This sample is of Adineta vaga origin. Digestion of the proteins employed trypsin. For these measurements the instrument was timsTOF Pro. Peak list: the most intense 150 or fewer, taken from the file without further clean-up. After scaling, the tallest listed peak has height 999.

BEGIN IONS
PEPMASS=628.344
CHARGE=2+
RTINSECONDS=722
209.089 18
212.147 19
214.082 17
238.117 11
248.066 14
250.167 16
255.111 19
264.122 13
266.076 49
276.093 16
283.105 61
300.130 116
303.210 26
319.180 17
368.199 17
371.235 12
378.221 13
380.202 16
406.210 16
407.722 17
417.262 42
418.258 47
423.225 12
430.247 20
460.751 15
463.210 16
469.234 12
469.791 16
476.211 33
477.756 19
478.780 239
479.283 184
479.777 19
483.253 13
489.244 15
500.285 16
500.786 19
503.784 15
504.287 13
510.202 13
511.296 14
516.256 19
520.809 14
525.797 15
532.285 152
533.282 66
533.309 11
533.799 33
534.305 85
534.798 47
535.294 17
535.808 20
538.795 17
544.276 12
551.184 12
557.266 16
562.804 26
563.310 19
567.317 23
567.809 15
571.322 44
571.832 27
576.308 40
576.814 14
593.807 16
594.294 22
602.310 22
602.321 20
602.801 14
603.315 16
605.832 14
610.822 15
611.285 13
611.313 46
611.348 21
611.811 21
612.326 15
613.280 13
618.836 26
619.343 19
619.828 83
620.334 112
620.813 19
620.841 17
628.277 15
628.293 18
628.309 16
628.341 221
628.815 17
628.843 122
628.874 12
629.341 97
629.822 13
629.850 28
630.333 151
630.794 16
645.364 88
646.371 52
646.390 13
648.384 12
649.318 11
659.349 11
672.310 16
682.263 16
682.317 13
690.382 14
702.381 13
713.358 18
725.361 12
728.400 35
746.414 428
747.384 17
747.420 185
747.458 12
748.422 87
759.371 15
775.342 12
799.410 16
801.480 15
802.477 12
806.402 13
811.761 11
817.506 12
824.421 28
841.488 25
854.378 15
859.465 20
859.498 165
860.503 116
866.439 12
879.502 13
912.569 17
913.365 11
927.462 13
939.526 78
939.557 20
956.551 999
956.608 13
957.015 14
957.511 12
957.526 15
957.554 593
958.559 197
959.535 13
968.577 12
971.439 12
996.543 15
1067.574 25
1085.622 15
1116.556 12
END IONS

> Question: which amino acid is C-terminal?
Arginine, written R.

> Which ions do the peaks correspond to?
303.210 (y2), 417.262 (y3), 532.285 (y4), 645.364 (y5), 746.414 (y6), 859.498 (y7), 430.247 (y7^2), 956.551 (y8), 478.780 (y8^2), 571.322 (y10^2), 300.130 (b3), 611.313 (b6), 728.400 (y6-H2O), 841.488 (y7-H2O), 939.526 (y8-NH3), 1067.574 (y9-NH3), 533.799 (y9-H2O^2), 534.305 (y9-NH3^2), 562.804 (y10-NH3^2), 283.105 (b3-NH3), 594.294 (b6-NH3), 619.828 (p-NH3^2), 628.341 (p^2), 479.283 (y8^2 13C), 563.310 (y10-NH3^2 13C), 620.334 (p-NH3^2 13C), 620.841 (p-NH3^2 13C2), 628.843 (p^2 13C), 629.341 (p^2 13C2), 646.371 (y5 13C), 747.420 (y6 13C), 748.422 (y6 13C2), 860.503 (y7 13C)

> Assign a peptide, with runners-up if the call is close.
NGQPLTIDNKR, secure